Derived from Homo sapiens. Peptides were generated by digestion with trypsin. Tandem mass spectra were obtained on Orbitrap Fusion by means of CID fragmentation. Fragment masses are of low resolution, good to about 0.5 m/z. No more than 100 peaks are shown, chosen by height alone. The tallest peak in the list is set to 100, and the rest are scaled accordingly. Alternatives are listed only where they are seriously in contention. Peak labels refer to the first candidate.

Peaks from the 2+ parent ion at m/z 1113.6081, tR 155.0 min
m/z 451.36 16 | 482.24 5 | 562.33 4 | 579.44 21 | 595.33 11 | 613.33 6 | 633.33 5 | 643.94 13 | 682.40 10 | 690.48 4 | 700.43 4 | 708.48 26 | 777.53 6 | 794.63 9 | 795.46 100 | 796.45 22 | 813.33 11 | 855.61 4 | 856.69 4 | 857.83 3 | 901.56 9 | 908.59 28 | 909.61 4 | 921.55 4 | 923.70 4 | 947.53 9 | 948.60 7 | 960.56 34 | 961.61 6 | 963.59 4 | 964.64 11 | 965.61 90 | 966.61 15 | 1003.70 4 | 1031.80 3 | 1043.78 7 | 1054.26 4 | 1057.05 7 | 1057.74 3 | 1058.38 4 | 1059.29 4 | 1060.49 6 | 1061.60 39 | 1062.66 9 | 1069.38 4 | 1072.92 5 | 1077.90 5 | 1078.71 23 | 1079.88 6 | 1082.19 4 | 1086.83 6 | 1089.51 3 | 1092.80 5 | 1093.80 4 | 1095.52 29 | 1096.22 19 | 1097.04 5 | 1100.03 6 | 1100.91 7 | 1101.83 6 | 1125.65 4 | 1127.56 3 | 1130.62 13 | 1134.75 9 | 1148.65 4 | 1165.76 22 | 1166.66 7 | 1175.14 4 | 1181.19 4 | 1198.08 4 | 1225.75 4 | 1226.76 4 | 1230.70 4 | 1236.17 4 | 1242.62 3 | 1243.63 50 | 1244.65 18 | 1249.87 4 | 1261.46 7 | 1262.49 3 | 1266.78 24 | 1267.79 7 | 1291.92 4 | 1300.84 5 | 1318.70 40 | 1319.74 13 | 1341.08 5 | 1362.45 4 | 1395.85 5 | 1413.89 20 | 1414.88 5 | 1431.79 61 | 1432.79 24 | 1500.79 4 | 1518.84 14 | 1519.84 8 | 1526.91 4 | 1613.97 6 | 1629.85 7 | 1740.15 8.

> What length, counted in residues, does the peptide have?
18 residues.

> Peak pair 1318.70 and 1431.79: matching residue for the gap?
Delta = 113.09; match: leucine or isoleucine (L/I) (residue mass 113.08).

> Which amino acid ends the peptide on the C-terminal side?
Residue: lysine (K).

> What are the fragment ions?
y(1) at 451.36 | y(2) at 579.44 | y(3) at 708.48 | y(4) at 795.46 | y(5) at 908.59 | y(6) at 965.61 | y(7) at 1078.71 | y(8) at 1165.76 | y(9) at 1266.78 | y(10) at 1413.89 | y(11) at 1526.91 | y(12) at 1613.97 | b(6) at 613.33 | b(7) at 700.43 | b(9) at 960.56 | b(10) at 1061.60 | b(13) at 1318.70 | b(14) at 1431.79 | b(15) at 1518.84 | y(2)-NH3 at 562.33 | y(3)-H2O at 690.48 | y(4)-H2O at 777.53 | y(6)-H2O at 947.53 | y(10)-H2O at 1395.85 | b(5)-H2O at 482.24 | b(6)-H2O at 595.33 | b(7)-H2O at 682.40 | b(11)-H2O at 1130.62 | b(12)-H2O at 1243.63 | b(15)-H2O at 1500.79 | b(16)-H2O at 1629.85 | y(4) isotope at 796.45 | y(5) isotope at 909.61 | b(9) isotope at 961.61 | y(6) isotope at 966.61 | b(10) isotope at 1062.66 | y(7) isotope at 1079.88 | y(8) isotope at 1166.66 | b(12)-H2O isotope at 1244.65 | y(9) isotope at 1267.79 | b(13) isotope at 1319.74 | y(10) isotope at 1414.88 | b(14) isotope at 1432.79 | b(15) isotope at 1519.84

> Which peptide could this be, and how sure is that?
[Acetyl]-AALDSLSLFTSLGLSEQK[TMTpro] [99%]

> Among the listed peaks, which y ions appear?
y1, y2, y3, y4, y5, y6, y7, y8, y9, y10, y11 and y12.

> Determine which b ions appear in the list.
b6, b7, b9, b10, b13, b14 and b15.

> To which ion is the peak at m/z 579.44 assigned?
Peak at m/z 579.44, assigned y(2): the last 2 residues (QK), charge 1+.

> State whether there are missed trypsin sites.
None.